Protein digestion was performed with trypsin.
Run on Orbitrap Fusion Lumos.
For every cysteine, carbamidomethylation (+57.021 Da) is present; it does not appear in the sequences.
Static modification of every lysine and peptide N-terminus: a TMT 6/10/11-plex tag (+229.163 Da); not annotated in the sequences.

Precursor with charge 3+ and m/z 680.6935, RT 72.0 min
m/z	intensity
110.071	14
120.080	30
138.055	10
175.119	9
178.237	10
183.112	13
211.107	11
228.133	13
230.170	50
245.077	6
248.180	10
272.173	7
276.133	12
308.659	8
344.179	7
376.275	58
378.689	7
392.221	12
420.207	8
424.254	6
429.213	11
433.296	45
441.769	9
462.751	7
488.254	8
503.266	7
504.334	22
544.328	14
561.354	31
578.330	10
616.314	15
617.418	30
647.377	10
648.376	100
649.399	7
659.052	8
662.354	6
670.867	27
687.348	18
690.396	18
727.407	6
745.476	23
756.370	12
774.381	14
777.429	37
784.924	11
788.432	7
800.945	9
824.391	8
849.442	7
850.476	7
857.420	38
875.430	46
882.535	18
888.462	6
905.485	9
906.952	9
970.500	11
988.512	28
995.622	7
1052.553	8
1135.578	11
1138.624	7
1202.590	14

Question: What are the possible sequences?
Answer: EEQASTIFQSEQGK - 99%

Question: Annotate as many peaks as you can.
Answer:
376.275	y1
230.170	cleaved tag
875.430	b6
433.296	y2
857.420	b6-H2O
777.429	y5
561.354	y3
120.080	imm F
988.512	b7
690.396	y4
687.348	b4
616.314	b3
774.381	b5
544.328	y3-NH3
756.370	b5-H2O
276.133	int. FQ
1135.578	b8
970.500	b7-H2O
905.485	y6
488.254	b2
1052.553	y7
888.462	y6-NH3

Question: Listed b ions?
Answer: b2, b3, b4, b5, b6, b7 and b8.

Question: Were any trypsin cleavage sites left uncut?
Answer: No missed sites.

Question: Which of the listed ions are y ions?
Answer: y1, y2, y3, y4, y5, y6 and y7.